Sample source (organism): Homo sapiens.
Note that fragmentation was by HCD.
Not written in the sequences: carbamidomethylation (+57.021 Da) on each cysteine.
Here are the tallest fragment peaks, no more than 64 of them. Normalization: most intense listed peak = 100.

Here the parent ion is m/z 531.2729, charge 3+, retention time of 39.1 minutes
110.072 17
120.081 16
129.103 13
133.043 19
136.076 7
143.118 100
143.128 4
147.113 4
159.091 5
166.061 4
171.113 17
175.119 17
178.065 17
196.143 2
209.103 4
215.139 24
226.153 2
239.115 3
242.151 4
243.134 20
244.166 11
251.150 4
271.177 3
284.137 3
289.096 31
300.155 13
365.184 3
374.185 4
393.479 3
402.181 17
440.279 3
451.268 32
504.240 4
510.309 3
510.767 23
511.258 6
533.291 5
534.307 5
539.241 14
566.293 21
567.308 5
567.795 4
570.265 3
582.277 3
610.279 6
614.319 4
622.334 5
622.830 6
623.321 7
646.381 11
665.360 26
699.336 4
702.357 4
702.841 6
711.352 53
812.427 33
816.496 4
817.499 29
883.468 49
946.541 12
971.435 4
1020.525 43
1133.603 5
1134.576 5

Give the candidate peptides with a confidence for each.
  GLCQIHAFVDYLR: 99%

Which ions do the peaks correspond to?
imm(H) 110.072; imm(F) 120.081; imm(C(cam)) 133.043; imm(Y) 136.076; a2 143.118; b2 171.113; y1 175.119; internal HA 209.103; internal QI 242.151; internal IH 251.150; y2-17 271.177; internal CQ 289.096; internal LCQ 402.181; y3 451.268; y8^2+ 510.767; internal CQIH 539.241; y4 566.293; y9^2+ 567.308; y10-18^2+ 622.334; y10-17^2+ 622.830; y5 665.360; y11-17^2+ 702.841; y11^2+ 711.352; y6 812.427; y7 883.468; y8 1020.525; y9 1133.603

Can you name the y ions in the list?
y1, y3, y4, y5, y6, y7, y8, y9 and y11.